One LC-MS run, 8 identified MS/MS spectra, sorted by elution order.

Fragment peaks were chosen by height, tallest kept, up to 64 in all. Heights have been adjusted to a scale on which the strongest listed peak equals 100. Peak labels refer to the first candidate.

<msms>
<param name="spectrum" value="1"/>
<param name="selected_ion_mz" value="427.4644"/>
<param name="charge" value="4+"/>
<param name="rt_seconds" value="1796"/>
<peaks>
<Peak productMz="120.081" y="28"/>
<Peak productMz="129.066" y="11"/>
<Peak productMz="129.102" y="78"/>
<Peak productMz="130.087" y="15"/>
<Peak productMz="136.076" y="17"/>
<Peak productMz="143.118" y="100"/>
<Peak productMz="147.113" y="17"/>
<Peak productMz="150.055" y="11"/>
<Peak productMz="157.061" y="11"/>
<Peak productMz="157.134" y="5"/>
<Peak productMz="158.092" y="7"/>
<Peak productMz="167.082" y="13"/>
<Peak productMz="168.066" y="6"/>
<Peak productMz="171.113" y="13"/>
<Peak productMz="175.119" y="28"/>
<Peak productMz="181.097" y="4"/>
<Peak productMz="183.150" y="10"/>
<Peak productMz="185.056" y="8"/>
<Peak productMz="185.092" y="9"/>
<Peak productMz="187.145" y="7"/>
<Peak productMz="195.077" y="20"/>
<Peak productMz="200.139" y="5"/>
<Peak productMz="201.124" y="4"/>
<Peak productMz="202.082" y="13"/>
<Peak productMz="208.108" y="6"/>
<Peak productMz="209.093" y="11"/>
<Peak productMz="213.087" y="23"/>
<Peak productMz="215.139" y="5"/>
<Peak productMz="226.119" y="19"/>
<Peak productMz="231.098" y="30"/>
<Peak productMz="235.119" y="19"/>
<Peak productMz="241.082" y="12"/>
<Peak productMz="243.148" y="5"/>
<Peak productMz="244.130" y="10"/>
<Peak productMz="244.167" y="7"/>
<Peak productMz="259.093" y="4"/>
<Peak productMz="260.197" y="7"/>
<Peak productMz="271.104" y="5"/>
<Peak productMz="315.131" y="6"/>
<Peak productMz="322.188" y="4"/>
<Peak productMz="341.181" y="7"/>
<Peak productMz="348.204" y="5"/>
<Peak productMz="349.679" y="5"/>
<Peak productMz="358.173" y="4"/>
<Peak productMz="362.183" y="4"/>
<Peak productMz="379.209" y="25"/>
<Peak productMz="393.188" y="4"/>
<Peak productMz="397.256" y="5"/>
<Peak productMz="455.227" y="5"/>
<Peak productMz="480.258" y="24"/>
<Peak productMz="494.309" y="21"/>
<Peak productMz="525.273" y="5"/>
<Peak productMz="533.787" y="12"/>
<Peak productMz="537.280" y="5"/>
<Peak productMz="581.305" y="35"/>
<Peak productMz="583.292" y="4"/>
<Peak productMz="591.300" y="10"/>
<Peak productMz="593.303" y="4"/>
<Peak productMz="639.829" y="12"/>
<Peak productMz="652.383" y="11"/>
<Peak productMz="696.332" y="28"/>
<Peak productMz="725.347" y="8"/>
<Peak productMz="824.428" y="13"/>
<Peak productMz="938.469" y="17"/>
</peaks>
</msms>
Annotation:
Imm-F	120.081
a2+	143.118
y1-NH3+	158.092
b2+	171.113
y1+	175.119
internal PD-CO	185.092
internal PD	213.087
internal EE-CO	231.098
internal EE-H2O	241.082
internal DK	244.130
internal EE	259.093
y2+	322.188
internal PDK	341.181
internal DKN	358.173
y3-NH3+	362.183
y3+	379.209
internal PDKN	455.227
y4+	480.258
y9-NH3++	525.273
y9++	533.787
y5+	581.305
y10++	591.300
y11++	639.829
y6+	696.332
y7+	824.428
y8+	938.469
Peptide: GLEEPDKNKDTTGFR 99%
Calculated mass: 1705.8271 Da
Bonds covered: 12 of 14

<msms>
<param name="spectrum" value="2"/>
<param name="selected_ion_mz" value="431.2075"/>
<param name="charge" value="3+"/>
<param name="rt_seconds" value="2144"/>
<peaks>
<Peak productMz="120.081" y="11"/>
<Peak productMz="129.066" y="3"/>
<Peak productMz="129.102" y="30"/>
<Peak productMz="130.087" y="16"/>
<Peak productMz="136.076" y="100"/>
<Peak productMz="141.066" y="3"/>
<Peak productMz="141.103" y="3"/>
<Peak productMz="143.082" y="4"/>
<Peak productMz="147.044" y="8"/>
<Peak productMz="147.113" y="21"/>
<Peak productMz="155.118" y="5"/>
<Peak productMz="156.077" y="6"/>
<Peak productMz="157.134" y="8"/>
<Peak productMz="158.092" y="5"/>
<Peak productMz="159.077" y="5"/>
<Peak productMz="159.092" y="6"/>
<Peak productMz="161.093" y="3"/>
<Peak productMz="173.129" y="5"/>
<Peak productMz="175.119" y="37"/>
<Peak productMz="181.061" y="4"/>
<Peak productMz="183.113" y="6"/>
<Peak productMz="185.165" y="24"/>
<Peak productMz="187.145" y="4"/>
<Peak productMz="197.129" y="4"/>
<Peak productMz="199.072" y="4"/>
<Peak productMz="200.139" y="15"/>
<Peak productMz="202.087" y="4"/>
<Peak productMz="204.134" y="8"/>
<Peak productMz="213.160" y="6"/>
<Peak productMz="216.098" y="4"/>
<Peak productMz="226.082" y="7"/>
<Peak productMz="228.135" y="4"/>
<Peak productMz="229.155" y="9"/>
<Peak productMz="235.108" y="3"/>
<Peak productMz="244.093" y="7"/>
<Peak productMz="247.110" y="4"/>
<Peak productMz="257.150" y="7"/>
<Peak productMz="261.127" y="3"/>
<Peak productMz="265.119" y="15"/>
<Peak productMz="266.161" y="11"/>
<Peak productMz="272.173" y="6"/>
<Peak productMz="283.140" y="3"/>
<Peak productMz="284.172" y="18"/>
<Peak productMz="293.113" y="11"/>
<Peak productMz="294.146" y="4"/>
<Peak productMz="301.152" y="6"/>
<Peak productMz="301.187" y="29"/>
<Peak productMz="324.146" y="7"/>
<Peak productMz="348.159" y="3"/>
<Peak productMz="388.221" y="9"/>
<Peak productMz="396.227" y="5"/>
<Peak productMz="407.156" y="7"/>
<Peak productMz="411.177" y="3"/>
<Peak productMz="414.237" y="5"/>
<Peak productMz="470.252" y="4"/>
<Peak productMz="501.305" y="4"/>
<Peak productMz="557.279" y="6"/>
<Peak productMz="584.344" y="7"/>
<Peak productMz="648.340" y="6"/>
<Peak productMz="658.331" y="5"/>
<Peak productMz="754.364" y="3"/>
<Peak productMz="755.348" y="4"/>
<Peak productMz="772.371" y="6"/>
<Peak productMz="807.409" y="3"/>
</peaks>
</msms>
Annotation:
y1-H2O+	129.102
y1-NH3+	130.087
Imm-Y	136.076
y1+	147.113
Imm-W	159.092
a2+	265.119
y2-H2O+	266.161
y2+	284.172
b2+	293.113
b3+	407.156
internal SWH	411.177
y3+	470.252
y4+	557.279
y5+	658.331
y6-H2O+	754.364
y6-NH3+	755.348
y6+	772.371
Peptide: YENINTSWHK 99%
Calculated mass: 1290.5993 Da
Bonds covered: 8 of 9

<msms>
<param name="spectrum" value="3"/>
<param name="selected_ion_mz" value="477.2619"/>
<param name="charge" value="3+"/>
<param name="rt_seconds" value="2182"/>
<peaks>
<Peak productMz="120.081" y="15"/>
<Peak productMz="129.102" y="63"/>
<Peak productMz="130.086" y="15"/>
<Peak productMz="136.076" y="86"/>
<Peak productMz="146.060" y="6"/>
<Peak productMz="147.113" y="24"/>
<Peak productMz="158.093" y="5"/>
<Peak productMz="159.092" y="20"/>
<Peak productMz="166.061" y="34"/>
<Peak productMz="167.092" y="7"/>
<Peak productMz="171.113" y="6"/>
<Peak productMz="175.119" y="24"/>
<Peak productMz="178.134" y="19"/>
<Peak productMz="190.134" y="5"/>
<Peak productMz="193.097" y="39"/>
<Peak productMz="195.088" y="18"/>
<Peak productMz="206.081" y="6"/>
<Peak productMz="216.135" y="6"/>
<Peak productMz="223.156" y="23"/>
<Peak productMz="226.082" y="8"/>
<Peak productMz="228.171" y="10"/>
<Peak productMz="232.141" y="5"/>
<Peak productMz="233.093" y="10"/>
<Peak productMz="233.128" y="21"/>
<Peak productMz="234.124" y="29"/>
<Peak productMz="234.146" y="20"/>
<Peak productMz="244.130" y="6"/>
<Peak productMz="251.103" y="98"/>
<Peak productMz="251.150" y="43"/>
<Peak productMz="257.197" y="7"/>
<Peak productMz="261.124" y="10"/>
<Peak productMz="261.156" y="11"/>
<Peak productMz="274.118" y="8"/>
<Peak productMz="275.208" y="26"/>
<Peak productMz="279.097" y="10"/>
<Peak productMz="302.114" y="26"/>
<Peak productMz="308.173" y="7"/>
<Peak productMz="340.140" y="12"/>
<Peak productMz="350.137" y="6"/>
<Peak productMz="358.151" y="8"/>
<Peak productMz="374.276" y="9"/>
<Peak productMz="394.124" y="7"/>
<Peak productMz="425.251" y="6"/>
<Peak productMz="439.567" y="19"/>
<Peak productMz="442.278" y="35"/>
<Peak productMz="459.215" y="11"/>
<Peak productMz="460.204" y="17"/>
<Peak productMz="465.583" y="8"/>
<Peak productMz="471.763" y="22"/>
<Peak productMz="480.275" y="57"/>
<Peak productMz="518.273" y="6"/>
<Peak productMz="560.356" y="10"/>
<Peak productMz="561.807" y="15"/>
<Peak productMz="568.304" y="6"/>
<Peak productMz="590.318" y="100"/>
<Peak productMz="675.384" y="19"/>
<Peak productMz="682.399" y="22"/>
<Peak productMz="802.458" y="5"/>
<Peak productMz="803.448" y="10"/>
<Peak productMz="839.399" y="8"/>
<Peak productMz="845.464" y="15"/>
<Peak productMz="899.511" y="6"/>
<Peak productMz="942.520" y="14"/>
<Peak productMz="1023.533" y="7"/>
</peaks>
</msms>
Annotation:
Imm-Y	136.076
y1-NH3+	158.093
y1+	175.119
a2+	223.156
y2+	232.141
b2+	251.150
b3+	308.173
internal HGY	358.151
y4-NH3+	425.251
y11+++	439.567
y4+	442.278
y8-NH3++	471.763
y8++	480.275
internal PYTR	518.273
y9++	561.807
y10++	590.318
y6-NH3+	682.399
y7-NH3+	845.464
y8-NH3+	942.520
Peptide: LHGYPYTRPIGR 99%
Calculated mass: 1428.7626 Da
Bonds covered: 7 of 11

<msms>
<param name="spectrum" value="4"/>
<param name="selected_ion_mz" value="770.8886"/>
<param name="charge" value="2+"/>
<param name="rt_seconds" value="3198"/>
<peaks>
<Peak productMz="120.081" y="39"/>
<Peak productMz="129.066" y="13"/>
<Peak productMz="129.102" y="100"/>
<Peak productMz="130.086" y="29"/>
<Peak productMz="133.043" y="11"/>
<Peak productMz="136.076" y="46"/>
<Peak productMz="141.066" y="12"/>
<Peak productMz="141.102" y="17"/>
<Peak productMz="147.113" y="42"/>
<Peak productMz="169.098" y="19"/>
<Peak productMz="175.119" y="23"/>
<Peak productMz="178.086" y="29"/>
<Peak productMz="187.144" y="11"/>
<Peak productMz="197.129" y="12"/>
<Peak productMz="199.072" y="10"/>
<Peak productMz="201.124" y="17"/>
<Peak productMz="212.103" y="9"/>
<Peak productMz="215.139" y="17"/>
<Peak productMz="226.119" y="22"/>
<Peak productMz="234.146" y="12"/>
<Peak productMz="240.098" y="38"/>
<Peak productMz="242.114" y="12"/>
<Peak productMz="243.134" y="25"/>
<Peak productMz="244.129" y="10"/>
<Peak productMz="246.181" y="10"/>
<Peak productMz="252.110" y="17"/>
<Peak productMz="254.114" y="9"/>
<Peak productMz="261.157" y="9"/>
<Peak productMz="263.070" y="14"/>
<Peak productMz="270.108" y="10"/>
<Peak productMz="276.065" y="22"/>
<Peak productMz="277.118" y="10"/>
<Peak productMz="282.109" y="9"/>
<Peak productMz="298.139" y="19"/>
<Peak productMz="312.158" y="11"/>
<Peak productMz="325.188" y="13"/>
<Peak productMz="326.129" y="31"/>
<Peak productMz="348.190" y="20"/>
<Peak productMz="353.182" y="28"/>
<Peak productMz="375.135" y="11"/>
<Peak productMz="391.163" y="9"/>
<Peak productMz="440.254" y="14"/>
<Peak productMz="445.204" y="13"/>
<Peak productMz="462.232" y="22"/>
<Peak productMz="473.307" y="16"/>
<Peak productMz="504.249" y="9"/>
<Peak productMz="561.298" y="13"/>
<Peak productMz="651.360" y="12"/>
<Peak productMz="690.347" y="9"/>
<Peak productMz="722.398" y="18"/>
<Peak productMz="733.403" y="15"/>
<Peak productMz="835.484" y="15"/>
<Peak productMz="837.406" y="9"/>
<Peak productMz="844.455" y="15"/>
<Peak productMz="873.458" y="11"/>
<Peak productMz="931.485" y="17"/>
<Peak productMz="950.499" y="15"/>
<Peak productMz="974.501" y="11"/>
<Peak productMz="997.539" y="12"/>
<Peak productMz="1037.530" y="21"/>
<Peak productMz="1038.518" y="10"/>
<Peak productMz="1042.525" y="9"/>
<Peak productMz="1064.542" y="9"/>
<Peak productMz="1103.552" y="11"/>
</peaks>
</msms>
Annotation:
Imm-F	120.081
y1-H2O+	129.102
y1-NH3+	130.086
y1+	147.113
b2-CH4SO+	199.072
y2+	234.146
b2+	263.070
y3+	348.190
b3+	391.163
b4-CH4SO+	440.254
y4-NH3+	445.204
y4+	462.232
b4+	504.249
y5+	561.298
y6+	690.347
y7+	837.406
y8+	950.499
y9+	1037.530
Peptide: M[Oxidation]DKISLFEVNNSK 99%
Calculated mass: 1539.7603 Da
Bonds covered: 11 of 12

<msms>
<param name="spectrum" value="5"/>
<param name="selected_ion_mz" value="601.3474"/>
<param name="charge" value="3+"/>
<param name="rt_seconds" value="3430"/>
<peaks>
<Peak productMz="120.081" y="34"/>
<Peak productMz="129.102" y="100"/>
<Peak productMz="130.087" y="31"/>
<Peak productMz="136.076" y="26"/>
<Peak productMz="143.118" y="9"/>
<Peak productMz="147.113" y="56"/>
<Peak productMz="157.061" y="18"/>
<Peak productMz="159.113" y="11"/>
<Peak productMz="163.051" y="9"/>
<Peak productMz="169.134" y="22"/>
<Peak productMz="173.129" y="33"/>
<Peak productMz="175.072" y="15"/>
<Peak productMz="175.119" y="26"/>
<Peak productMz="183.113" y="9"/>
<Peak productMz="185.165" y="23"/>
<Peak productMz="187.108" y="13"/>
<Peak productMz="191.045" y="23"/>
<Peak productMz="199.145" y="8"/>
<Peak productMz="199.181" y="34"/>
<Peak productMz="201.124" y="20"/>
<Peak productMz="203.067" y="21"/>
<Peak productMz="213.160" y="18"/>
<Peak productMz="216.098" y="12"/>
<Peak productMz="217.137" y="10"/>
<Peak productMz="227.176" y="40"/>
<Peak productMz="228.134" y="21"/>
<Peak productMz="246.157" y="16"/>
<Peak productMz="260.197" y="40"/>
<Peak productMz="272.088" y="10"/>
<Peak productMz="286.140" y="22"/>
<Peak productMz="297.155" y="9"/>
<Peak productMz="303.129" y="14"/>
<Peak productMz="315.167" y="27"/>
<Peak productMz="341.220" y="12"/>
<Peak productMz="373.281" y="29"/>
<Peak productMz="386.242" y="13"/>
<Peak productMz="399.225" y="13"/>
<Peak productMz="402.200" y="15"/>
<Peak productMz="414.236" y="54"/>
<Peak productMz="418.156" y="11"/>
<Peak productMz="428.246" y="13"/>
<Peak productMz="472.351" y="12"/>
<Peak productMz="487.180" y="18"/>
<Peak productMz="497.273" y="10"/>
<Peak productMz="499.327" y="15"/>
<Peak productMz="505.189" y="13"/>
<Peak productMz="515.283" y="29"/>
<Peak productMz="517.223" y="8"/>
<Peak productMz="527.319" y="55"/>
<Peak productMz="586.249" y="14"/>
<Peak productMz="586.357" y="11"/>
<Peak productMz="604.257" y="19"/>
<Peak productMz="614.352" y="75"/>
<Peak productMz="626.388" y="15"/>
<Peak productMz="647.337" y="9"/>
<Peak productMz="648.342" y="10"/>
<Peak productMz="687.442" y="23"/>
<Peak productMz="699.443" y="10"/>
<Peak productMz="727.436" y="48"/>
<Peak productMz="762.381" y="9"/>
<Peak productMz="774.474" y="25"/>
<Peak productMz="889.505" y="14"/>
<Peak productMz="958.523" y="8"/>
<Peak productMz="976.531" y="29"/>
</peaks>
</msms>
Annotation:
y1-H2O+	129.102
y1-NH3+	130.087
y1+	147.113
a2+	173.129
b2-H2O+	183.113
b2+	201.124
internal SGA	216.098
internal GAV	228.134
y2+	260.197
internal GEV	286.140
internal KGE-H2O	297.155
internal SSGA	303.129
internal KGE	315.167
internal GAVI	341.220
y3+	373.281
b4+	386.242
internal GEVI	399.225
internal VKGE	414.236
y4+	472.351
b5-H2O+	497.273
b5+	515.283
a6+	586.357
b6+	614.352
y7+	687.442
a7+	699.443
b7+	727.436
y8+	774.474
y9+	889.505
y10-H2O+	958.523
y10+	976.531
Peptide: TVKGEVIVSDSSGAVILK 99%
Calculated mass: 1801.0197 Da
Bonds covered: 13 of 17

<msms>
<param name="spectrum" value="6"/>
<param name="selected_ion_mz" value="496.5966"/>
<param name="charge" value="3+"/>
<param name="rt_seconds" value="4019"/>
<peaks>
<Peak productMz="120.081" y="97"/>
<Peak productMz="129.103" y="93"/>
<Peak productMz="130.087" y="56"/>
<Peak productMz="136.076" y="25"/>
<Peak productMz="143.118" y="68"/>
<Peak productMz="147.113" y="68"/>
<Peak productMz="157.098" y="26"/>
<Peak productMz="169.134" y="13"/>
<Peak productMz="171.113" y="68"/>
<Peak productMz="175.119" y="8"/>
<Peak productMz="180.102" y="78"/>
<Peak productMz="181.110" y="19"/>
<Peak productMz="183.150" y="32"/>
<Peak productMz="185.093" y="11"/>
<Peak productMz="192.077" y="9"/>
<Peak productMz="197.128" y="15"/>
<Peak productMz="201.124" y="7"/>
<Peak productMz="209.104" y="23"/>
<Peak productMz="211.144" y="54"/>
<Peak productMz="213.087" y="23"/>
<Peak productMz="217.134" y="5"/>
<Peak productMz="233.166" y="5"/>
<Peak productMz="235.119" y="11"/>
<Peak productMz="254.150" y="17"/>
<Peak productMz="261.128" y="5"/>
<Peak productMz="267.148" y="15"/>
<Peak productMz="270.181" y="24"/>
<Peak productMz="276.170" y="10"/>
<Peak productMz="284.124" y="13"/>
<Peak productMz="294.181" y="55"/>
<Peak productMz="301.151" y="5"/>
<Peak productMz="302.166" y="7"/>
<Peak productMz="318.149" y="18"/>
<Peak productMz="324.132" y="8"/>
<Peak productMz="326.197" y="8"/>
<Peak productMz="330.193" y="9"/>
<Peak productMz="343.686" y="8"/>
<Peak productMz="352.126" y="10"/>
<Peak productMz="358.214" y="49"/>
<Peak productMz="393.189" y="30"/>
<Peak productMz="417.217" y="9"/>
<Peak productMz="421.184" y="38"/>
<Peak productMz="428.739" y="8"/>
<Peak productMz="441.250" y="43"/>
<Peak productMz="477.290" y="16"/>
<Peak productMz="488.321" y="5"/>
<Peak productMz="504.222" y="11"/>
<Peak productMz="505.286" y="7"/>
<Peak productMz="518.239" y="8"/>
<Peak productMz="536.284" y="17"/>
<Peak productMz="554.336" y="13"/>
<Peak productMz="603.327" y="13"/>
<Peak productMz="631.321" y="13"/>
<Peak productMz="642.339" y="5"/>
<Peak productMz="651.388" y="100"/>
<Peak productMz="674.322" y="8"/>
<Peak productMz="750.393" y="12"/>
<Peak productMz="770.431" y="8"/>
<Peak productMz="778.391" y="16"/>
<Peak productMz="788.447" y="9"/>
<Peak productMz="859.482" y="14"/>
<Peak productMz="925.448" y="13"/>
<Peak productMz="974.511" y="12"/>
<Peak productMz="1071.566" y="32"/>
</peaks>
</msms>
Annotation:
Imm-F	120.081
a2+	129.103
y1-NH3+	130.087
internal GL-CO	143.118
y1+	147.113
b2+	157.098
internal GL	171.113
internal AH-CO	181.110
internal PL-CO	183.150
internal PD-CO	185.093
internal AH	209.104
internal PL	211.144
internal PD	213.087
internal HP	235.119
internal LM[Oxidation]	261.128
b3+	270.181
y2-H2O+	276.170
internal PDA	284.124
y2+	294.181
internal GLM[Oxidation]	318.149
internal DAH	324.132
y5++	326.197
internal PLF	358.214
b4+	417.217
internal PDAH	421.184
y3+	441.250
internal PLFF	505.286
internal PDAHP	518.239
y9++	536.284
y4+	554.336
internal PDAHPL	631.321
y5+	651.388
y6+	788.447
y7+	859.482
y8+	974.511
y9+	1071.566
Peptide: VGLM[Oxidation]PDAHPLFFK 99%
Calculated mass: 1486.7643 Da
Bonds covered: 11 of 12

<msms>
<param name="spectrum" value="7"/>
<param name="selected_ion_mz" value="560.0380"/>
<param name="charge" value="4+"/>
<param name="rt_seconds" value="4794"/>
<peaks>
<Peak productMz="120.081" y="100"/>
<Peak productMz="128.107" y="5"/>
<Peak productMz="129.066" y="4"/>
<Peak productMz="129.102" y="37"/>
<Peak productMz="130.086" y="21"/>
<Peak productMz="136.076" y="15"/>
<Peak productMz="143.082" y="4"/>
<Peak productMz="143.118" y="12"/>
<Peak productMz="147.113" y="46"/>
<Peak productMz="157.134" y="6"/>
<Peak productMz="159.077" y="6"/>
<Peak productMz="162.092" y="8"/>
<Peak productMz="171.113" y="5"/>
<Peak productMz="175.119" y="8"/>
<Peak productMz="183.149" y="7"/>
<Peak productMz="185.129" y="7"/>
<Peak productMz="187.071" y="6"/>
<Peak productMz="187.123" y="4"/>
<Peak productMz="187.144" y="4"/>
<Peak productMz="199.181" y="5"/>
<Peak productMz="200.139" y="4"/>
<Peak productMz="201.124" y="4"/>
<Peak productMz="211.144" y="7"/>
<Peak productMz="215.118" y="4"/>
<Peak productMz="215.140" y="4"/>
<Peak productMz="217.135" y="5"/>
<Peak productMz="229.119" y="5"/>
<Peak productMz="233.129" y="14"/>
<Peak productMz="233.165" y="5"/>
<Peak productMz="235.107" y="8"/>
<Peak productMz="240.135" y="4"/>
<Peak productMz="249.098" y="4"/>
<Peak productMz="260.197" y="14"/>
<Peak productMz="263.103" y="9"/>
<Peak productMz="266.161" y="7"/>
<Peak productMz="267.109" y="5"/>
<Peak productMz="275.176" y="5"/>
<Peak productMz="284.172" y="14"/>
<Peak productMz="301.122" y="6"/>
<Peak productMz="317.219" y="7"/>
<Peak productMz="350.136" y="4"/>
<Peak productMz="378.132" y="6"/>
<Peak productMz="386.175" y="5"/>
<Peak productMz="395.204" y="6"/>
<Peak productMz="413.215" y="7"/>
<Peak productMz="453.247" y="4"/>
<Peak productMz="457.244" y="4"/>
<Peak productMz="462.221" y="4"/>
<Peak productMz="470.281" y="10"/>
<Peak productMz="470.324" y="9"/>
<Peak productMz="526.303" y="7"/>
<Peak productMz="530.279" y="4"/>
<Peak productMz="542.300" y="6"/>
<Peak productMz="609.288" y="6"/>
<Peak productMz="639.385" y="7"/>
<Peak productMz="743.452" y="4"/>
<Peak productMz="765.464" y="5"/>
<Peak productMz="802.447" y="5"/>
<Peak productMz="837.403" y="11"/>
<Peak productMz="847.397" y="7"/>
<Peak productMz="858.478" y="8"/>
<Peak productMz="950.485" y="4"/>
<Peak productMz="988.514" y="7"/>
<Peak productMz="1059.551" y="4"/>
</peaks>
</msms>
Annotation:
b2-H2O++	120.081
internal AG	129.066
y1-H2O+	129.102
y1-NH3+	130.086
Imm-Y	136.076
internal AA	143.082
y1+	147.113
internal IA-CO	157.134
internal GE-CO	159.077
internal IA	185.129
internal GE	187.071
internal FD-CO	235.107
b2-NH3+	240.135
internal EH-H2O	249.098
internal FD	263.103
y2-H2O+	266.161
internal EH	267.109
y2+	284.172
internal GEY	350.136
internal FDD	378.132
y3-H2O+	395.204
y3+	413.215
b4-NH3+	453.247
y7-H2O++	457.244
y4+	526.303
y9++	530.279
y5+	639.385
y6+	802.447
b7+	847.397
y8+	988.514
y9+	1059.551
Peptide: KQNVFDDFIAAGEYLIEHK 99%
Calculated mass: 2236.1164 Da
Bonds covered: 9 of 18

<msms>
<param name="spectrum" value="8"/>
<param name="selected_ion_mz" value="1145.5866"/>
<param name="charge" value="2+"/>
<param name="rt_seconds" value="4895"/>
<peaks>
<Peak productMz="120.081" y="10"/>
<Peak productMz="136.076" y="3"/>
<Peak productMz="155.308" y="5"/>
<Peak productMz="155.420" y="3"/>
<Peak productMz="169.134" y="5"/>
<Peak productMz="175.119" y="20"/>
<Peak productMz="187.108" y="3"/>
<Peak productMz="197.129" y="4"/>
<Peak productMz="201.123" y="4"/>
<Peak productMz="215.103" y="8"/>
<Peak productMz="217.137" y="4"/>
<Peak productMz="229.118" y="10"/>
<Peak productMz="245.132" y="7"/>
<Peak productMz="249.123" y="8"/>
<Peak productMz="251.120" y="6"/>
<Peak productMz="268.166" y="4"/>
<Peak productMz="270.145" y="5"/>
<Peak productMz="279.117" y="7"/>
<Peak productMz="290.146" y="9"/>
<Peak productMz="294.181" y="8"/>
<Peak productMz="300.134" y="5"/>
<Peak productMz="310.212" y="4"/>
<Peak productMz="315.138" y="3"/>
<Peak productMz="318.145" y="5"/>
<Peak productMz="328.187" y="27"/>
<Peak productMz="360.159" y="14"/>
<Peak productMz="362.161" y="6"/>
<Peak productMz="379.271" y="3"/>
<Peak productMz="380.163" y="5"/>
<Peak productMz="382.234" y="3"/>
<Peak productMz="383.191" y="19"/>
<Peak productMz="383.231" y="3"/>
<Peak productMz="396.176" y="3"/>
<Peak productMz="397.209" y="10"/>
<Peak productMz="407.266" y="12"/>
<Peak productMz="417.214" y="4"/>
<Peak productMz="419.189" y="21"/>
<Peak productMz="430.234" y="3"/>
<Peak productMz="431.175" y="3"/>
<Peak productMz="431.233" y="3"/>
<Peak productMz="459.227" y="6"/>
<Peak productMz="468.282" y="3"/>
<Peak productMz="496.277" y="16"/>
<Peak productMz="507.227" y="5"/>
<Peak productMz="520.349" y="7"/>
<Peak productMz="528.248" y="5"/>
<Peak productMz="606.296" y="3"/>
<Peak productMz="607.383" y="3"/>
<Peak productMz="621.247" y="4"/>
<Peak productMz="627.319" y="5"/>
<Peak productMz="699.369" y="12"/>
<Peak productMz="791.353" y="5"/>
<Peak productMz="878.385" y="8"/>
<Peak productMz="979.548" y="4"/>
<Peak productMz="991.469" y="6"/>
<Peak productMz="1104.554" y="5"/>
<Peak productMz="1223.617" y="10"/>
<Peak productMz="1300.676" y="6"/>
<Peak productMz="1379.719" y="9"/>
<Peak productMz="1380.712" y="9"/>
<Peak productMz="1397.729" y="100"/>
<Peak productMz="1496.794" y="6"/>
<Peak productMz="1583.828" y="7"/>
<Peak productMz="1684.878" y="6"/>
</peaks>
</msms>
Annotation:
Imm-F	120.081
internal VP-CO	169.134
y1+	175.119
a2+	187.108
internal VP	197.129
internal LS	201.123
b2+	215.103
internal LM-CO	217.137
internal DL	229.118
internal LM	245.132
internal FT	249.123
internal MF-CO	251.120
internal MF	279.117
y2+	290.146
internal VPP	294.181
internal PVL	310.212
b3+	328.187
internal DLM	360.159
internal MFT	380.163
internal PPVL	407.266
y3+	419.189
a4+	431.233
b4+	459.227
internal DLMF	507.227
internal PPVLL	520.349
b5+	606.296
internal PPVLLS	607.383
y5+	621.247
y13++	699.369
y7+	791.353
y8+	878.385
y9+	991.469
y10+	1104.554
y12+	1300.676
y13-H2O+	1379.719
y13-NH3+	1380.712
y13+	1397.729
y14+	1496.794
y15+	1583.828
y16+	1684.878
Peptide: VDLMFTSVPPVLLSGLSDEDR 99%
Calculated mass: 2289.1562 Da
Bonds covered: 16 of 20

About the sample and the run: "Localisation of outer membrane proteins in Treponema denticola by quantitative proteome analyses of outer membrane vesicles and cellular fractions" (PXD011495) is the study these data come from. The material is from Treponema denticola ATCC 35405. Sample conditions: strain: ATCC 35405. The protein sample was treated with trypsin for digestion. The measurements used Q Exactive as the mass spectrometer and HCD for fragmentation.